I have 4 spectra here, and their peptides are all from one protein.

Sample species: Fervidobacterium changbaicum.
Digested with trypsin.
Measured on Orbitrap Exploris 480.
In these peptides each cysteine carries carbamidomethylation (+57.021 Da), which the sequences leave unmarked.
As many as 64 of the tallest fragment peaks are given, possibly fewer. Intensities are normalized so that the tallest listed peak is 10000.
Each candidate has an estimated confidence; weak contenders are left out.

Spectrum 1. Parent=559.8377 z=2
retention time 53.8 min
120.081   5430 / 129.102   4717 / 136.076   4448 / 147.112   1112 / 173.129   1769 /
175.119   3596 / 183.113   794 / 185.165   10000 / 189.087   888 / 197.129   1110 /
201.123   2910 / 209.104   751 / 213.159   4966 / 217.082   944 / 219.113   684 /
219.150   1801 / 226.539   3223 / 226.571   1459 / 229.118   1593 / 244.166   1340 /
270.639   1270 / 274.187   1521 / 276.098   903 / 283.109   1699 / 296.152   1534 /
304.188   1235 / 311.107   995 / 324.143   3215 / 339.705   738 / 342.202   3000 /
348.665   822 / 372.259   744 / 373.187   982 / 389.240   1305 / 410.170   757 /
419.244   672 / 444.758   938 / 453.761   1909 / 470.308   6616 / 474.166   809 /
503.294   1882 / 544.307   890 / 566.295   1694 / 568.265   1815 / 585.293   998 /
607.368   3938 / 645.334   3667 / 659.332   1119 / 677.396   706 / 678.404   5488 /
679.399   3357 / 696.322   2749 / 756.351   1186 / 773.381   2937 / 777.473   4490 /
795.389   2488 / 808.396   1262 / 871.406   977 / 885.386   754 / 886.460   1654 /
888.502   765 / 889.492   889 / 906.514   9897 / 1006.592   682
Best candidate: LVEVAHPVVR, near certain, 99%
Peak assignments:
- 175.119: y1
- 185.165: a2
- 197.129: PV internal
- 201.123: VE-CO internal
- 209.104: AH internal
- 213.159: b2
- 229.118: VE internal
- 274.187: y2
- 304.188: y5^2+
- 339.705: y6^2+
- 342.202: b3
- 389.240: y7^2+
- 444.758: y8-H2O^2+
- 453.761: y8^2+
- 470.308: y4
- 503.294: y9^2+
- 607.368: y5
- 678.404: y6
- 777.473: y7
- 888.502: y8-H2O
- 889.492: y8-NH3
- 906.514: y8

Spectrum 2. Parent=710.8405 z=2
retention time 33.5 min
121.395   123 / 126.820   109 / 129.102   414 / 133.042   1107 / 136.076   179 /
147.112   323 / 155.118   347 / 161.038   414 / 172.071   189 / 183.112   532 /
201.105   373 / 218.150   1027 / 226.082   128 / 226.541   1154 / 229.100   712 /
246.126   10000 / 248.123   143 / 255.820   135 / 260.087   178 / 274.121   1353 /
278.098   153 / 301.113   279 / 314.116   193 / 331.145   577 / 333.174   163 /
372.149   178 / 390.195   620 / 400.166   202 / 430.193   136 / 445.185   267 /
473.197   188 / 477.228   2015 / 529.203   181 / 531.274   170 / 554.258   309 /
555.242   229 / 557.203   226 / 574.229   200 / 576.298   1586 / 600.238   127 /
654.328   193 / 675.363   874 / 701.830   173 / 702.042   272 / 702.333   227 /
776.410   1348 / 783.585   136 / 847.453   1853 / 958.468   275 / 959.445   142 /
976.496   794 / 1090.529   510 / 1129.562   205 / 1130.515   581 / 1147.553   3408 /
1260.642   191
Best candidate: CIGNEATVVSGDAK, near certain, 99%
Peak assignments:
- 129.102: y1-H2O
- 133.042: a1
- 147.112: y1
- 172.071: GN internal
- 218.150: y2
- 246.126: a2
- 260.087: SGD internal
- 274.121: b2
- 301.113: GNE internal
- 331.145: b3
- 333.174: y3
- 372.149: GNEA internal
- 390.195: y4
- 445.185: b4
- 477.228: y5
- 557.203: b5-NH3
- 574.229: b5
- 576.298: y6
- 675.363: y7
- 701.830: precursor-H2O^2+
- 702.333: precursor-NH3^2+
- 776.410: y8
- 847.453: y9
- 958.468: y10-H2O
- 976.496: y10
- 1090.529: y11
- 1130.515: y12-NH3
- 1147.553: y12
- 1260.642: y13

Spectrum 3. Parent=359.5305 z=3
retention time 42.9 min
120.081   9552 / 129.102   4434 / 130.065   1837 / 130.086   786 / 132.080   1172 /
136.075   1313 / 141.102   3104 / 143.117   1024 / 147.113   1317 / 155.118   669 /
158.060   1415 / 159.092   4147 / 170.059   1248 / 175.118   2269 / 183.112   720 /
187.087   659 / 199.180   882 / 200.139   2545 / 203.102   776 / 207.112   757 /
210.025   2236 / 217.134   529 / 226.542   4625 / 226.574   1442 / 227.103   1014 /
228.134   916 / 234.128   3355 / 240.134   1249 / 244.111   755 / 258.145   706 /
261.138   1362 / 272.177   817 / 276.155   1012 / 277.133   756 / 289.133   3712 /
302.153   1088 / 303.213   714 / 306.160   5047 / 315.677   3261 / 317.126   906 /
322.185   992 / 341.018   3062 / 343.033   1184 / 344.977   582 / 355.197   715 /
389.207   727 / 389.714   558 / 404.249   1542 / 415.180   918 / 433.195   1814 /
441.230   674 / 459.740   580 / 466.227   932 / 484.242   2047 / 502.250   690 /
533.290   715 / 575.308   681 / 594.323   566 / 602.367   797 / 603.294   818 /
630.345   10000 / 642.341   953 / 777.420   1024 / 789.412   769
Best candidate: IWFPEKEK, near certain, 99%
Peak assignments:
- 120.081: immonium F
- 129.102: y1-H2O
- 130.086: y1-NH3
- 147.113: y1
- 159.092: immonium W
- 258.145: y2-H2O
- 272.177: a2
- 276.155: y2
- 315.677: y5^2+
- 355.197: PEK internal
- 389.207: y6^2+
- 404.249: y3
- 484.242: PEKE internal
- 533.290: y4
- 630.345: y5
- 777.420: y6

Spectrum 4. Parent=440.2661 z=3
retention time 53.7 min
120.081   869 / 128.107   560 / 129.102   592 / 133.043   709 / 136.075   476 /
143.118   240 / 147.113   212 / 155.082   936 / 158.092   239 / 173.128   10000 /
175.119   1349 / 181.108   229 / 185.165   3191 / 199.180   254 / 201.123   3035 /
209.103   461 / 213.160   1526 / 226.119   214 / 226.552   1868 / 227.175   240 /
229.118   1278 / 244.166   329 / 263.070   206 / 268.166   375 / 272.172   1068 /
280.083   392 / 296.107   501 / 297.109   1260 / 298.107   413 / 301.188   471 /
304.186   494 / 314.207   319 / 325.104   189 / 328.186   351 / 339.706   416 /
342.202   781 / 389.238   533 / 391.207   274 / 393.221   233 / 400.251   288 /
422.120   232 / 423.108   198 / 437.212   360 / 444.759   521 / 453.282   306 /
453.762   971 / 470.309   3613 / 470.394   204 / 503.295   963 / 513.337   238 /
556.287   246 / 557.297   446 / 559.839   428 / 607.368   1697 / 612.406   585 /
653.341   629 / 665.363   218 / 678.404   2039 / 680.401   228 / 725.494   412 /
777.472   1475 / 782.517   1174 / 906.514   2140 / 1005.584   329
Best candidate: SILVEVAHPVVR, near certain, 99%
Peak assignments:
- 158.092: y1-NH3
- 173.128: a2
- 175.119: y1
- 181.108: AH-CO internal
- 185.165: LV-CO internal
- 199.180: IL-CO internal
- 201.123: b2
- 209.103: AH internal
- 213.160: LV internal
- 227.175: IL internal
- 229.118: VE internal
- 304.186: y5^2+
- 314.207: b3
- 328.186: VEV internal
- 339.706: y6^2+
- 342.202: LVE internal
- 389.238: y7^2+
- 437.212: EVAH internal
- 444.759: y8-H2O^2+
- 453.282: y4-NH3
- 453.762: y8^2+
- 470.309: y4
- 503.295: y9^2+
- 559.839: y10^2+
- 607.368: y5
- 678.404: y6
- 777.472: y7
- 906.514: y8
- 1005.584: y9

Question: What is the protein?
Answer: DUF4438 domain-containing protein (CBS1_09880, A0AAE5XDD6).

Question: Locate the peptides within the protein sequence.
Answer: SILVEVAHPVVR (24-35), LVEVAHPVVR (26-35), CIGNEATVVSGDAK (94-107), IWFPEKEK (125-132).

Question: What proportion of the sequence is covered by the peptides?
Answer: covered=34; length=294 residues; coverage=12%